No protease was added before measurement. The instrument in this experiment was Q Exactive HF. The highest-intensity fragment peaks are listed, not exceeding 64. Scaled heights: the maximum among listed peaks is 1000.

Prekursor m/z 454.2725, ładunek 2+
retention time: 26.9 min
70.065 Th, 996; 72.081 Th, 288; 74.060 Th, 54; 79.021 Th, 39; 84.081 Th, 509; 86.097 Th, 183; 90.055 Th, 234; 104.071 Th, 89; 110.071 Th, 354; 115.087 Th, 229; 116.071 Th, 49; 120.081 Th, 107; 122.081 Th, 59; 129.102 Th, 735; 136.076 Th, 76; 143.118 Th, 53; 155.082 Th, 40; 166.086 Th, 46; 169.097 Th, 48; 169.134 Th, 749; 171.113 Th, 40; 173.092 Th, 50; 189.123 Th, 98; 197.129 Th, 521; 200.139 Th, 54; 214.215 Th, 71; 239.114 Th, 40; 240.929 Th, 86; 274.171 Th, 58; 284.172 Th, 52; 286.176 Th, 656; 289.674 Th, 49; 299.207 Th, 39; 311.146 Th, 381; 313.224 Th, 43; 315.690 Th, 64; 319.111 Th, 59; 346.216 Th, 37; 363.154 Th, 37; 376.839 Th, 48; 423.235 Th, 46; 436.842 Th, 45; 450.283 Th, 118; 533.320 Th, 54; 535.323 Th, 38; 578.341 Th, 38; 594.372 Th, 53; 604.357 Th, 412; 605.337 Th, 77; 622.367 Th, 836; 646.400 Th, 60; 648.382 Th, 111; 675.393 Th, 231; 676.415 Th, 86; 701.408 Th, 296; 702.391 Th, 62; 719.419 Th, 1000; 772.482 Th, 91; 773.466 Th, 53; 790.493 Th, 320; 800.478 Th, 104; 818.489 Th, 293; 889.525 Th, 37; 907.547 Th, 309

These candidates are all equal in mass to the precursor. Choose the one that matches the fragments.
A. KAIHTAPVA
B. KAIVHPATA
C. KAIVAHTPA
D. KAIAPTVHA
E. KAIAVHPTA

A, i.e. KAIHTAPVA. In terms of matched b and y ions, the counts are 9 for A, 5 for B, 4 for C, 4 for D and 4 for E.

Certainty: 99%
Ion assignments:
mz,ion
90.06,y1
189.12,y2
286.18,y3
200.14,b2
313.22,b3
450.28,b4
622.37,b6
719.42,b7
818.49,b8
171.11,y2-H2O
533.32,b5-H2O
604.36,b6-H2O
605.34,b6-NH3
701.41,b7-H2O
702.39,b7-NH3
800.48,b8-H2O
594.37,a6
790.49,a8
155.08,internal TA-H2O
169.10,internal AP
169.13,internal PV-CO
173.09,internal TA
197.13,internal PV
239.11,internal HT
423.24,internal AIHT
70.07,immonium P
72.08,immonium V
74.06,immonium T
84.08,immonium K-NH3
86.10,immonium L/I
110.07,immonium H